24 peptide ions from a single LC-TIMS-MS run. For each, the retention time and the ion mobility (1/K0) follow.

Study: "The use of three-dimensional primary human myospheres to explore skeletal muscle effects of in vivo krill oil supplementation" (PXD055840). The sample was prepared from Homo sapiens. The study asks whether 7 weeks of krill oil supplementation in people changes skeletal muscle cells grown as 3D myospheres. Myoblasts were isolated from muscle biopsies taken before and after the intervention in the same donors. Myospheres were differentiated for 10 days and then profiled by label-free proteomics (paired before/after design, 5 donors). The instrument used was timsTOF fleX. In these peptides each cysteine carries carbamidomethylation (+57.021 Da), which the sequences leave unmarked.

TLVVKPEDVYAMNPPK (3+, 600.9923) RT 25.8 min; 1/K0 = 0.883
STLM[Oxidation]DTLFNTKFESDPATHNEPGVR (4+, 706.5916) RT 28.1 min; 1/K0 = 0.916
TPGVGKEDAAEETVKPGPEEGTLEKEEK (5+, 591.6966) RT 14.4 min; 1/K0 = 0.877
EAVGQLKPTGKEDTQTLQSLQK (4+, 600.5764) RT 17.9 min; 1/K0 = 0.873
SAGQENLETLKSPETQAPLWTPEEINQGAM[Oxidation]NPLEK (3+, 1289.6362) RT 33.0 min; 1/K0 = 1.146
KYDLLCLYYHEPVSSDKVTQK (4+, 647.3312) RT 26.6 min; 1/K0 = 0.874
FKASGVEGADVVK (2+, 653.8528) RT 14.4 min; 1/K0 = 0.909
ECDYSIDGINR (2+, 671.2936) RT 20.4 min; 1/K0 = 0.912
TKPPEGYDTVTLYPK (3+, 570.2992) RT 21.3 min; 1/K0 = 0.862
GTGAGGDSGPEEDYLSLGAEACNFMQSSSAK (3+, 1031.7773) RT 37.1 min; 1/K0 = 1.162
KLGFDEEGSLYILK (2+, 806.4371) RT 31.5 min; 1/K0 = 1.017
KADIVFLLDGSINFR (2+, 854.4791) RT 38.2 min; 1/K0 = 1.071
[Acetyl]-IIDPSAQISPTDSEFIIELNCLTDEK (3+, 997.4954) RT 39.8 min; 1/K0 = 1.091
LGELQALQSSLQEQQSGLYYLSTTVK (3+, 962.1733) RT 41.2 min; 1/K0 = 1.106
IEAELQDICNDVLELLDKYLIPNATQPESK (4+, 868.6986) RT 42.1 min; 1/K0 = 1.025
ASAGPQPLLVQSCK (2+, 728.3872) RT 20.2 min; 1/K0 = 0.969
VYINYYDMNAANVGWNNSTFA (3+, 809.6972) RT 39.6 min; 1/K0 = 0.908
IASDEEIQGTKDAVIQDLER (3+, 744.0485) RT 30.7 min; 1/K0 = 0.864
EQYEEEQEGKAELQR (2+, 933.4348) RT 11.9 min; 1/K0 = 1.095
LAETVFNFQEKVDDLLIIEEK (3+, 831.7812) RT 41.1 min; 1/K0 = 1.036
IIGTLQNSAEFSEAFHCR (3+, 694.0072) RT 29.3 min; 1/K0 = 0.925
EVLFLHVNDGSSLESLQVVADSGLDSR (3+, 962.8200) RT 38.4 min; 1/K0 = 1.027
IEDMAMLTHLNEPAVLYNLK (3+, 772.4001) RT 36.7 min; 1/K0 = 0.882
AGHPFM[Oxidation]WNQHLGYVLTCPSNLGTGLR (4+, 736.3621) RT 32.4 min; 1/K0 = 0.954